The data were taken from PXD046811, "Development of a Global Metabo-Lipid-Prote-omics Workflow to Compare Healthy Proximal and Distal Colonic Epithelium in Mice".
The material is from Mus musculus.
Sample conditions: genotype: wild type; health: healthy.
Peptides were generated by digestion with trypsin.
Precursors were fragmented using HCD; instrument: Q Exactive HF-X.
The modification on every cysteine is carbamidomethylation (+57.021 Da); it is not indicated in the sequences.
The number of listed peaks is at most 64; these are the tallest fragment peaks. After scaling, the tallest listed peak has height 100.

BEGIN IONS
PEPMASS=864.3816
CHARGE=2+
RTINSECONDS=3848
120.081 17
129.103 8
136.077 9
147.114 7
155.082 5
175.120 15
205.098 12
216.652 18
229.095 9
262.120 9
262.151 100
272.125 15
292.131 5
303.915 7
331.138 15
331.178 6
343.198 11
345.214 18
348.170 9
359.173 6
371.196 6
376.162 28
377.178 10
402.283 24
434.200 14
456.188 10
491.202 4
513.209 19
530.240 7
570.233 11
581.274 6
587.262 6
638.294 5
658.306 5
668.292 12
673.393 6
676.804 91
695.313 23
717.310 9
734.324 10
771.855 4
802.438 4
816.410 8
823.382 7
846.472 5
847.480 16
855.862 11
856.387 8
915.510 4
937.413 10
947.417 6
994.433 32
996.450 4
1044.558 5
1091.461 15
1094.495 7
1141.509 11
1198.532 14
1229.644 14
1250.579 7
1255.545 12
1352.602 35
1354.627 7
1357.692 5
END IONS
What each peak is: imm F at 120.081, y1-H2O at 129.103, imm Y at 136.077, y1 at 147.114, precursor-NH3(2+) at 855.862, y8 at 947.417, y9 at 1094.495, y11 at 1250.579
Sequence: GEYQGVFHCAMETAK
Assignment confidence: 90%
Modified residues: only the fixed ones
Chemical formula: C74H110N20O24S2
Error: +2.5 ppm
Bonds covered: 4 of 14
Protein's organism: Mus musculus
Precursor neutral mass: 1726.749 Da
Residues whose order the peaks leave open: G1-Q4, G5-V6, H8-A14